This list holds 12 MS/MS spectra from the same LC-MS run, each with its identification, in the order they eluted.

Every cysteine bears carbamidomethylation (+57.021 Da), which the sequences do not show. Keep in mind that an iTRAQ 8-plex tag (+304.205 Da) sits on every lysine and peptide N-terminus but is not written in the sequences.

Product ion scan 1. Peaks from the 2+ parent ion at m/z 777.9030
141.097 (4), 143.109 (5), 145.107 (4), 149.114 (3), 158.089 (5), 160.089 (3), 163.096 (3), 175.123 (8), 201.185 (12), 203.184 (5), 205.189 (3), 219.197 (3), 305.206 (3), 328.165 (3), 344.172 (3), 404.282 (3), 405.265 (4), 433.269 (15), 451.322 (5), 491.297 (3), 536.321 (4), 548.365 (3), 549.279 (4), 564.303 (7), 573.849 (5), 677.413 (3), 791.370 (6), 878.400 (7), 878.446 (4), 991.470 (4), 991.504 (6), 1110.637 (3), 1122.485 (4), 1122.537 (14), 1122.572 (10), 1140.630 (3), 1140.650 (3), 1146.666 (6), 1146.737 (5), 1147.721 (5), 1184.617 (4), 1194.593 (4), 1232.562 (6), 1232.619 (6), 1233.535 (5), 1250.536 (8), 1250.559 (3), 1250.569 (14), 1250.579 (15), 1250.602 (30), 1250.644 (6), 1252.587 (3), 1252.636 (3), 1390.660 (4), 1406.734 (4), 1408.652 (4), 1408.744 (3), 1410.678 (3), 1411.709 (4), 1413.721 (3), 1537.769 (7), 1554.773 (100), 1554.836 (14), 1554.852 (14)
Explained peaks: y4 549.28 | y6 791.37 | y7 878.40 | y8 991.50 | y9 1122.54 | b1 433.27 | b2 564.30 | b5 878.45 | b8 1194.59 | y1-NH3 158.09 | y2-NH3 344.17 | a1 405.27 | a2 536.32
Candidates:
1. QMLSNQTSWR [90%]
Elemental formula: C59[13C]7H107N20[15N]O20S
Mass error: -0.8 ppm
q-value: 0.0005
From protein: Sec20 C-terminal domain-containing protein (BNIP1, A0ABI7YXD5)
Location: 87-96
Protein's organism: Felis catus
Observed mass: 1553.791 Da
Stretches of unproven order: T7-S8, W9-R10

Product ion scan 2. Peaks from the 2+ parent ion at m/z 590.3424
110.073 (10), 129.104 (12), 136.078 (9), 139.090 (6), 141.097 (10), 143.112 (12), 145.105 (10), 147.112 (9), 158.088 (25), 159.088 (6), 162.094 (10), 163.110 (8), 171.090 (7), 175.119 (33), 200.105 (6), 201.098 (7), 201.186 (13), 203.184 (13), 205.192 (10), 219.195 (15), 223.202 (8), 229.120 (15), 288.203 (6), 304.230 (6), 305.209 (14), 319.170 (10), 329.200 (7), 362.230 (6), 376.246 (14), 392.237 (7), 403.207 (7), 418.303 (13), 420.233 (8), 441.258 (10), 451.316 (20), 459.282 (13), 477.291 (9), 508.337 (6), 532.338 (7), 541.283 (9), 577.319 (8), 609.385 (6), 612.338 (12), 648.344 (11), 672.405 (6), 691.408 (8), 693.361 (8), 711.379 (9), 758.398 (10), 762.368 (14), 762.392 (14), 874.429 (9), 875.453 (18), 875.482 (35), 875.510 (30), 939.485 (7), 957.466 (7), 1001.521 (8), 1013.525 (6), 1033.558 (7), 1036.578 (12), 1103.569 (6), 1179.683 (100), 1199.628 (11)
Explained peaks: y1 175.12 | y5 577.32 | y6 648.34 | y7 762.39 | b1 418.30 | b2 532.34 | b4-H2O 672.41 | parent 1179.68
Candidates:
1. INASMLAR [90%]
Elemental formula: C43[13C]7H90N15[15N]O14S
Mass error: -3.9 ppm
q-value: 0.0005
From protein: Replication protein A3 (RPA3, A0ABI7WGD0)
Location: 12-19
Protein's organism: Felis catus
Observed mass: 1178.670 Da
Stretches of unproven order: S4-A7

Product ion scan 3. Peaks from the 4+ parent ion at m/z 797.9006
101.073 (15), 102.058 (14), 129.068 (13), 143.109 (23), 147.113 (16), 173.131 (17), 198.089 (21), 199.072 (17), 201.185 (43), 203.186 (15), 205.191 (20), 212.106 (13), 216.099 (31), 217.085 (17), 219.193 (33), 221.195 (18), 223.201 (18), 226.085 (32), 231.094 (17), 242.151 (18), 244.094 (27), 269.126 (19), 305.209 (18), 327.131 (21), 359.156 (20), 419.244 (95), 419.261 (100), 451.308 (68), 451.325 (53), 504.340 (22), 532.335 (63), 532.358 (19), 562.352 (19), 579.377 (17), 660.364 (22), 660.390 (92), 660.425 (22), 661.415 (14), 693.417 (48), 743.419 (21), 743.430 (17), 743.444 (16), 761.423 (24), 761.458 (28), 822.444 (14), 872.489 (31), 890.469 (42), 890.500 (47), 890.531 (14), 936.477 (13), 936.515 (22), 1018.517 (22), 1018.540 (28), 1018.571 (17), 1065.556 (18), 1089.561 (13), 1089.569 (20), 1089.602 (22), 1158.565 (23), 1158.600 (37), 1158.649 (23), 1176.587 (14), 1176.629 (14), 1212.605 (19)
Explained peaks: y1 451.33 | y2 579.38 | y3 693.42 | y5 936.52 | y6 1065.56 | y7 1212.61 | b1 419.26 | b2 532.34 | b3 660.39 | b4 761.46 | b5 890.50 | b6 1018.54 | b7 1089.57 | b8 1176.63 | y2-NH3 562.35 | b4-H2O 743.43 | b5-H2O 872.49 | b8-H2O 1158.60 | a2 504.34 | int QS-H2O 198.09 | int QS 216.10 | int EN-H2O 226.09 | int LQ 242.15 | int EN 244.09 | int QTE 359.16 | Q immonium 101.07
Candidates:
1. NLQTEQASLQSENTQFENENQK [99%]
Elemental formula: C119[13C]14H214N38[15N]2O50
Mass error: -3.4 ppm
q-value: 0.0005
From protein: SH3 domain-containing protein (MIA2, A0ABI7WZ61)
Location: 958-979
Protein's organism: Felis catus
Observed mass: 3187.573 Da
Stretches of unproven order: L9-Q15, N18-E19

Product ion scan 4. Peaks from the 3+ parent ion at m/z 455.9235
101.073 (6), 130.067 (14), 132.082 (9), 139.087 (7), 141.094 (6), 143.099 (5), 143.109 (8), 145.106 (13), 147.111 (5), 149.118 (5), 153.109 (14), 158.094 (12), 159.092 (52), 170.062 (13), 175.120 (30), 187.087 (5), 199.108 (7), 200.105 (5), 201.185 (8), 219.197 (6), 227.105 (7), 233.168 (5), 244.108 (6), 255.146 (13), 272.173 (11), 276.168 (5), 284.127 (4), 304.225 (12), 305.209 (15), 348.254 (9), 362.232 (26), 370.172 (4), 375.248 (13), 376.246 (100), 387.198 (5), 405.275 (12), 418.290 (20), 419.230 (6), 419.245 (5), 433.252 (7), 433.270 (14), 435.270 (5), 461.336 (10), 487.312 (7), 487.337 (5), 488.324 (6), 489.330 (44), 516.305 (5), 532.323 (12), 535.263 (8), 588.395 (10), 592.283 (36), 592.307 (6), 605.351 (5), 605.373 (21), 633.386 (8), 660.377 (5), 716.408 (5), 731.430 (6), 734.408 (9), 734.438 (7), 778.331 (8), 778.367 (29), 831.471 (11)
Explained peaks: y1 175.12 | y2 276.17 | y4 535.26 | y5 592.28 | y6 778.37 | b1 376.25 | b2 489.33 | b3 588.40 | y1-NH3 158.09 | y3-NH3 387.20 | a1 348.25 | a2 461.34 | int WG 244.11 | W immonium 159.09 | tag ion 305.21
Candidates:
1. AIVWGMQTR [99%]
Elemental formula: C54[13C]7H100N17[15N]O15S
Mass error: -4.0 ppm
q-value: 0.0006
From protein: ATP-citrate synthase (ACLY, A0ABI8A244)
Location: 513-521
Protein's organism: Felis catus
Observed mass: 1364.749 Da
Stretches of unproven order: M6-Q7

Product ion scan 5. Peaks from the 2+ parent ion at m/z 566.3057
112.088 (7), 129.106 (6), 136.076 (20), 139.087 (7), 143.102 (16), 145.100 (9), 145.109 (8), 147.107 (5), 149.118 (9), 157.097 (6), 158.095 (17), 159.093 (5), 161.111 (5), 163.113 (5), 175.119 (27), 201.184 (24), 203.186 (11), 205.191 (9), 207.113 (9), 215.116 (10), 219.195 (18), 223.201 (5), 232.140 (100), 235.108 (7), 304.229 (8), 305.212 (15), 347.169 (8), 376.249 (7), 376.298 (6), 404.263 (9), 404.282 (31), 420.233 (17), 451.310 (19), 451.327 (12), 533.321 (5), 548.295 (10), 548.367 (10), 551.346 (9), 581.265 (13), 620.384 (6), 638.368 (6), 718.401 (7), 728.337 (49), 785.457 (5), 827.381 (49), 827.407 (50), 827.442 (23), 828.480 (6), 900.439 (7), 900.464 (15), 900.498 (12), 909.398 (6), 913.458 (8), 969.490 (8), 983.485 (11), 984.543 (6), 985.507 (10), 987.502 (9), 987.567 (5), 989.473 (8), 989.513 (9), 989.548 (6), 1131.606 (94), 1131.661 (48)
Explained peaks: y1 175.12 | y2 232.14 | y3 347.17 | y5 581.27 | y6 728.34 | b1 404.28 | b2 551.35 | b4 785.46 | b5 900.46 | y1-NH3 158.10 | y2-NH3 215.12 | parent 1131.61 | R-NH3 immonium 112.09 | tag ion 305.21
Candidates:
1. VFSFDGR [95%]
Elemental formula: C45[13C]7H78N13[15N]O14
Mass error: -5.2 ppm
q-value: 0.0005
From protein: Thrombospondin-like N-terminal domain-containing protein (COL18A1, A0ABI7ZPG2)
Location: 1408-1414
Protein's organism: Felis catus
Observed mass: 1130.597 Da
Stretches of unproven order: S3-F4

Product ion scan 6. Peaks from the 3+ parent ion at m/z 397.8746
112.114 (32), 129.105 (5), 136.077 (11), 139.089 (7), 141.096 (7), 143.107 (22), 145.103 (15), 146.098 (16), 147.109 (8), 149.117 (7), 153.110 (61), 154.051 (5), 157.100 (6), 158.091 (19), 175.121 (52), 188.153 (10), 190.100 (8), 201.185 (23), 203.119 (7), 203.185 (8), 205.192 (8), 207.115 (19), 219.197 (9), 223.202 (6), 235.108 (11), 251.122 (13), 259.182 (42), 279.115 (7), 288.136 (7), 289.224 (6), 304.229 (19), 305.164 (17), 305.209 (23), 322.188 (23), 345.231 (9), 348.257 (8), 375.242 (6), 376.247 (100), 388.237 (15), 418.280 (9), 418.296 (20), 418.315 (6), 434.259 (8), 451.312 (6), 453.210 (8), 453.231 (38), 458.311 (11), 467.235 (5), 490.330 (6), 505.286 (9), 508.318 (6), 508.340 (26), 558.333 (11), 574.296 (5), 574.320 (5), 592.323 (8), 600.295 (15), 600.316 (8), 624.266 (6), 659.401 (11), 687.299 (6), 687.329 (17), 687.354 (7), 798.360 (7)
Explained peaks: y1 175.12 | y2 322.19 | y3 453.23 | y4 600.30 | y5 687.33 | b1 376.25 | b2 505.29 | b3 592.32 | y1-NH3 158.09 | y2-NH3 305.16 | y6-H2O 798.36 | b3-H2O 574.32 | a1 348.26
Candidates:
1. AESFMFR [99%]
Elemental formula: C47[13C]7H82N13[15N]O14S
Mass error: -3.4 ppm
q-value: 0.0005
From protein: S-methyl-5'-thioadenosine phosphorylase (MTAP, A0ABI7Y5T0)
Location: 181-187
Protein's organism: Felis catus
Observed mass: 1190.602 Da
Stretches of unproven order: none

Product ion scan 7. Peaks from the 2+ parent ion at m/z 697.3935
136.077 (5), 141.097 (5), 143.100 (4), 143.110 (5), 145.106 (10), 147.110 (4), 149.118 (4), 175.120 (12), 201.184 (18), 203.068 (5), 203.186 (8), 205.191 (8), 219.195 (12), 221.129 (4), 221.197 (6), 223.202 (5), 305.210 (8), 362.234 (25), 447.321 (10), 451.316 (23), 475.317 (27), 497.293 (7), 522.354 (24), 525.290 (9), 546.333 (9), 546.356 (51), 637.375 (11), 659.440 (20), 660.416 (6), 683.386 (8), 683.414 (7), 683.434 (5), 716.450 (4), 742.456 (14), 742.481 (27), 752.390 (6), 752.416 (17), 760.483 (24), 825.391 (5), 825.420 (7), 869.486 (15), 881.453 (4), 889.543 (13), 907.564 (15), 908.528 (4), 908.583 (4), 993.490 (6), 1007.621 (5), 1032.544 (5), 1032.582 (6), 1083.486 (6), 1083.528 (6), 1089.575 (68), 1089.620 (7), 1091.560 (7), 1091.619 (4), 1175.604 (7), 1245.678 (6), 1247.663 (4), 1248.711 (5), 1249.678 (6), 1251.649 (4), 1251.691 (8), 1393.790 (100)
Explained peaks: y1 175.12 | y7 683.41 | y8 869.49 | y9 1032.54 | b1 362.23 | b2 525.29 | b5 825.42 | b7 993.49 | a2 497.29 | a3 683.39 | Y immonium 136.08 | tag ion 305.21
Candidates:
1. GYWGGPAILR [90%]
Elemental formula: C59[13C]7H100N17[15N]O15
Mass error: -6.9 ppm
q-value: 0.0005
From protein: FAD/NAD(P)-binding domain-containing protein (CBLIF, A0ABI7X8H4)
Location: 510-519
Protein's organism: Felis catus
Observed mass: 1392.772 Da
Stretches of unproven order: P6-A7

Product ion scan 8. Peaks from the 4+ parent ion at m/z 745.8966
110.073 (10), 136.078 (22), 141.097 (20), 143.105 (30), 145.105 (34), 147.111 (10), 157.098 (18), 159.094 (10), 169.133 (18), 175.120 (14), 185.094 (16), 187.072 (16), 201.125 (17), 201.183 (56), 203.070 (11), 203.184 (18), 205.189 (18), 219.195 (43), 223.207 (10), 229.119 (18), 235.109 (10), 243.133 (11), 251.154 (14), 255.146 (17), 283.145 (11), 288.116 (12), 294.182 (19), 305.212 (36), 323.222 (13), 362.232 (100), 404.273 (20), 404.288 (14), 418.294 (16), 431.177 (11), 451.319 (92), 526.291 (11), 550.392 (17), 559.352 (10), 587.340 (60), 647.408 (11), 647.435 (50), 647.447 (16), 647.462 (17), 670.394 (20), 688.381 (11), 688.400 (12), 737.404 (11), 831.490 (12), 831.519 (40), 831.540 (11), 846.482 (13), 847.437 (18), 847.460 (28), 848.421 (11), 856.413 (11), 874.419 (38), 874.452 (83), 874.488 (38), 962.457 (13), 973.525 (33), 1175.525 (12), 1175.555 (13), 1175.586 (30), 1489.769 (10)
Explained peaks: y1 451.32 | y2 550.39 | y3 647.44 | y5 831.52 | b1 362.23 | b3 587.34 | b4 688.40 | b6 874.45 | b7 973.53 | b9 1175.59 | y11-NH3++ 737.40 | b4-H2O 670.39 | a3 559.35 | int TGE 288.12 | int PPV 294.18 | int EVSD 431.18 | tag ion 305.21
Candidates:
1. GPQTGEVSDLDSFGNLEVSPPVK [90%]
Elemental formula: C117[13C]14H210N32[15N]2O44
Mass error: -2.6 ppm
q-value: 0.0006
From protein: Protein-arginine deiminase (PADI4, A0ABI8AE55)
Location: 395-417
Protein's organism: Felis catus
Observed mass: 2979.557 Da
Stretches of unproven order: P2-Q3, G5-E6, S8-D9, L10-V18, S19-P20

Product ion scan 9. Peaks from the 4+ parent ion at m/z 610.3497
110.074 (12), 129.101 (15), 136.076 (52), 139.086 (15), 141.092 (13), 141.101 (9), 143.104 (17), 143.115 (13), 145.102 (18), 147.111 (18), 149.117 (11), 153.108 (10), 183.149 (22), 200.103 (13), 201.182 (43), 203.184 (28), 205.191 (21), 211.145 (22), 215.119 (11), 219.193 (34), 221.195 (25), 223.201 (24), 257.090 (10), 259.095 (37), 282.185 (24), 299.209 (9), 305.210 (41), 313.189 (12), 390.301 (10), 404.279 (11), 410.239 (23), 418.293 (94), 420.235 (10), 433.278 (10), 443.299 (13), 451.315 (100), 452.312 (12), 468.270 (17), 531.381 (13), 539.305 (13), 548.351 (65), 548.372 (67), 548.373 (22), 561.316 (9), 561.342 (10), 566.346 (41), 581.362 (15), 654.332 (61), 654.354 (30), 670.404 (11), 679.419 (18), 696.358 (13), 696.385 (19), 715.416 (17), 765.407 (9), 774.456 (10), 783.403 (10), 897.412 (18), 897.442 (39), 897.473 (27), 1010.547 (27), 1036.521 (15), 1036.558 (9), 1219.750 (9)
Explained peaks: y1 451.32 | y2 548.37 | b1 418.29 | b2 581.36 | b3 696.39 | b4 783.40 | b5 897.47 | b6 1010.55 | b4-H2O 765.41 | a1 390.30 | int LAQ 313.19 | int PLAQ 410.24 | Y immonium 136.08 | tag ion 305.21
Candidates:
1. LYDSNLPLAQIAATDPK [90%]
Elemental formula: C96[13C]14H180N26[15N]2O33
Mass error: +0.8 ppm
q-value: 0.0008
From protein: Large ribosomal subunit protein mL50 (MRPL50, A0ABI7WM31)
Location: 293-309
Protein's organism: Felis catus
Observed mass: 2437.370 Da
Stretches of unproven order: P7-D15

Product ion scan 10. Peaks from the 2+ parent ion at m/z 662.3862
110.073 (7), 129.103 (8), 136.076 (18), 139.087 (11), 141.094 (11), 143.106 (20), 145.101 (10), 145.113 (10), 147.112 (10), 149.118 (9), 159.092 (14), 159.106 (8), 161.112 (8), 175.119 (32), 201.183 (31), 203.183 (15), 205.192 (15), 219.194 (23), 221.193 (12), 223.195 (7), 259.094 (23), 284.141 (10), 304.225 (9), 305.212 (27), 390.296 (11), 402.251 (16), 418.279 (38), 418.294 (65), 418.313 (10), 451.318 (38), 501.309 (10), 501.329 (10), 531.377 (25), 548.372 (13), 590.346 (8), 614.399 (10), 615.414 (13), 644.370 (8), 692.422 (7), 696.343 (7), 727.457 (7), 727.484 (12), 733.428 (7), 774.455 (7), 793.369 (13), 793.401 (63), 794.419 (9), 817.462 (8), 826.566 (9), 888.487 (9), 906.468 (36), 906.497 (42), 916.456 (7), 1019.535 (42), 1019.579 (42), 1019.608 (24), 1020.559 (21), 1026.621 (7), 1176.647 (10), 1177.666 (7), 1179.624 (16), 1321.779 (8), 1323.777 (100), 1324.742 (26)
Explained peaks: y1 175.12 | y5 696.34 | y6 793.40 | y7 906.50 | b1 418.29 | b2 531.38 | y7-H2O 888.49 | a1 390.30 | parent 1323.78 | W immonium 159.09 | tag ion 305.21
Candidates:
1. ILPWSTFR [90%]
Elemental formula: C57[13C]7H98N15[15N]O14
Mass error: -5.7 ppm
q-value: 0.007
From protein: DNA-directed RNA polymerase subunit (POLR2A, A0ABI7Y973)
Location: 831-838
Protein's organism: Felis catus
Observed mass: 1322.758 Da
Stretches of unproven order: W4-F7

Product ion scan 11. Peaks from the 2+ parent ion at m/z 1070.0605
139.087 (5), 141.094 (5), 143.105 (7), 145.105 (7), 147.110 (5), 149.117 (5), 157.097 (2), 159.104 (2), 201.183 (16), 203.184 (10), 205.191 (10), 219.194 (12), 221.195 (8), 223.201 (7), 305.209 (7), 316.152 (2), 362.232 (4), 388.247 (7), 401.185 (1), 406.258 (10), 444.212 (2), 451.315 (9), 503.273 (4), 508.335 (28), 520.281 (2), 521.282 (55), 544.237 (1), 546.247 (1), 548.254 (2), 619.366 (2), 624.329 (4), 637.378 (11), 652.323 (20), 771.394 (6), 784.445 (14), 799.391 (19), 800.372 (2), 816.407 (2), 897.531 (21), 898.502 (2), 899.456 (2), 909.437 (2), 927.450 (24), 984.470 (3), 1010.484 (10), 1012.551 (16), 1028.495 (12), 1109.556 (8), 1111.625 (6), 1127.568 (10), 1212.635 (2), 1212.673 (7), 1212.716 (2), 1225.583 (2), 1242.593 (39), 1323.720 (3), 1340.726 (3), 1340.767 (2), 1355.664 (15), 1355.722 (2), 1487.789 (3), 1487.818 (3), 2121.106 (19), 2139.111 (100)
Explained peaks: y1 451.32 | y2 508.34 | y3 637.38 | y4 784.45 | y5 897.53 | y6 1012.55 | y7 1111.63 | y8 1212.67 | y9 1340.73 | y10 1487.79 | b1 406.26 | b2 521.28 | b3 652.32 | b4 799.39 | b5 927.45 | b6 1028.50 | b7 1127.57 | b8 1242.59 | b9 1355.66 | y3-H2O 619.37 | b2-H2O 503.27 | b5-H2O 909.44 | b6-H2O 1010.48 | b7-H2O 1109.56 | a3 624.33 | a4 771.39 | a5 899.46 | parent 2139.11 | tag ion 305.21
Candidates:
1. TDMFQTVDLFEGK [99%]
Elemental formula: C82[13C]14H151N21[15N]2O29S
Mass error: -5.4 ppm
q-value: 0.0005
From protein: Transgelin (TAGLN, A0ABI8ADB1)
Location: 138-150
Protein's organism: Felis catus
Observed mass: 2138.106 Da
Stretches of unproven order: none

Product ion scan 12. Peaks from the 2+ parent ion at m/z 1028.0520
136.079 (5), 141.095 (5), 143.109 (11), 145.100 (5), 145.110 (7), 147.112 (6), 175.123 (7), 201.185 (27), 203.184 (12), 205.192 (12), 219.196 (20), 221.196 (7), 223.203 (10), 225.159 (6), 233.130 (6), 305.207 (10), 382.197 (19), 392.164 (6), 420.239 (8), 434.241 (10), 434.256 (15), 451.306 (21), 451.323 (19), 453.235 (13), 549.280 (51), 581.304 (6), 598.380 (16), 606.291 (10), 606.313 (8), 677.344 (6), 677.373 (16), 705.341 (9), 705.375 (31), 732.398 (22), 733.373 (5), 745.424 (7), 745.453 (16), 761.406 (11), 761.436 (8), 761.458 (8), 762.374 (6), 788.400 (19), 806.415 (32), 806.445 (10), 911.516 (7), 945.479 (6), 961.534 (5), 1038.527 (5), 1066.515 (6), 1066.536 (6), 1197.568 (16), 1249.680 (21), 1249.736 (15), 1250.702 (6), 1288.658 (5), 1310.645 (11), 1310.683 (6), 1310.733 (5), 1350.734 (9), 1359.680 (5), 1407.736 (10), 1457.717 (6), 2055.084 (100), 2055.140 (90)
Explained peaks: y1 451.32 | y2 598.38 | y3 745.45 | y7 1249.68 | y8 1350.73 | b1 434.26 | b2 549.28 | b3 606.31 | b4 705.38 | b5 806.42 | b7 1066.54 | b8 1197.57 | b9 1310.65 | b10 1457.72 | b5-H2O 788.40 | a4 677.37 | int PYM 392.16
Candidates:
1. EDGVTPYMIFFK [99%]
Elemental formula: C83[13C]14H147N19[15N]2O25S
Mass error: -5.5 ppm
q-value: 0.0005
From protein: Translationally-controlled tumor protein (TPT1, A0ABI7ZQR2)
Location: 153-164
Protein's organism: Felis catus
Observed mass: 2054.089 Da
Stretches of unproven order: P6-Y7

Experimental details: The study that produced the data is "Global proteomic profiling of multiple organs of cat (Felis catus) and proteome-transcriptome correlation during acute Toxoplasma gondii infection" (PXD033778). Sampled organism(s): Felis catus. Sample details: time: 7 days post-infection. The proteins had been digested by trypsin. Spectra were acquired on TripleTOF 5600.